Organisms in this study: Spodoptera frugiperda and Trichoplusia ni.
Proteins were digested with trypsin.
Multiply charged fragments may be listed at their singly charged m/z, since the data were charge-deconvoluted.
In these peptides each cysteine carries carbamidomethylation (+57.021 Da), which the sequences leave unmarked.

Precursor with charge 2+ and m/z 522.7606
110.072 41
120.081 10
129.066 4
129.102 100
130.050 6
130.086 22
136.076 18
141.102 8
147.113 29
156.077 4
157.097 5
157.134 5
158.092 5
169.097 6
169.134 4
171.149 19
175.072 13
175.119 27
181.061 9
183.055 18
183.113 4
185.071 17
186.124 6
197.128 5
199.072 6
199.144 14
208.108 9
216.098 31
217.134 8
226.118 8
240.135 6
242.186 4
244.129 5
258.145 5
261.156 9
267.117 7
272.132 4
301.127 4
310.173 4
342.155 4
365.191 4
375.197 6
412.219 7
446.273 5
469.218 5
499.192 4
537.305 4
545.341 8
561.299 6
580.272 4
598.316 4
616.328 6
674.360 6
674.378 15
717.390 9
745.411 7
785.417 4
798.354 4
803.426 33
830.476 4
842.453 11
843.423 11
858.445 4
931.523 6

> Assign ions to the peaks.
110.072 [Imm-H] | 129.102 [y1-H2O] | 130.086 [y1-NH3] | 136.076 [Imm-Y] | 147.113 [y1] | 175.072 [a2] | 244.129 [y2-NH3] | 261.156 [y2] | 469.218 [int. PAHY] | 537.305 [y4] | 674.360 [y5] | 842.453 [y7]

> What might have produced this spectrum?
1) DSPAHYLNK [0.99]

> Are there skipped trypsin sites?
None.

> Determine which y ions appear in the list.
y1, y2, y4, y5 and y7.

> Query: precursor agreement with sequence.
Taking 522.7591 as the calculated m/z, the error equals +2.9 ppm.